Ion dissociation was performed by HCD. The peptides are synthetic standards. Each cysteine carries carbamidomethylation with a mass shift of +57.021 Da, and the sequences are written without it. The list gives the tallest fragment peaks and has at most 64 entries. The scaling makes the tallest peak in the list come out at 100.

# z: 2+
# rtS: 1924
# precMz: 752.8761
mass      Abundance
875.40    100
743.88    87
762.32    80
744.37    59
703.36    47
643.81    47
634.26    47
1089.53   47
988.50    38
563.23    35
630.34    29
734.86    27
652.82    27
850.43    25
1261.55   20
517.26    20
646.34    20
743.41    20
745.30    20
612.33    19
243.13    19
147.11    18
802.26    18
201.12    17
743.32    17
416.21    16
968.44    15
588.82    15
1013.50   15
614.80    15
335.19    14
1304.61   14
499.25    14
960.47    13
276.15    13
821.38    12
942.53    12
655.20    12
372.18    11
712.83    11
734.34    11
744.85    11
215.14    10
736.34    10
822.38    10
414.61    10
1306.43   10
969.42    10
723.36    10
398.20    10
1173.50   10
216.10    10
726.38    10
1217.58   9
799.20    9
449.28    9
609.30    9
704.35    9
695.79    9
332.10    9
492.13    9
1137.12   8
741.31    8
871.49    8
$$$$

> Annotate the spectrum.
147.11 [y1 +K]; 276.15 [y2 +E]; 563.23 [y5 +GDD]; 634.26 [y6 +A]; 762.32 [y7 +Q]; 875.40 [y8 +I]; 988.50 [y9 +L]; 1089.53 [y10 +T]; 1217.58 [y11 +Q]; 609.30 [y11++]; 1304.61 [y12 +S]; 652.82 [y12++]; 201.12 [b2 +LS]; 416.21 [b4 +SQ]; 517.26 [b5 +T]; 630.34 [b6 +L]; 743.41 [b7 +I]; 871.49 [b8 +Q]; 942.53 [b9 +A]; 745.30 [y7-NH3]; 643.81 [y12-H2O++]; 398.20 [b4-H2O]; 499.25 [b5-H2O]; 612.33 [b6-H2O]; 726.38 [b7-NH3]; 743.88 [prec-H2O++]; 744.37 [prec-NH3++]; 215.14 [internal TL]; 216.10 [internal SQ]

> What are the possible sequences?
LSSQTLIQAGDDEK
How sure: near certain

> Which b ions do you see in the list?
b2, b4, b5, b6, b7, b8 and b9.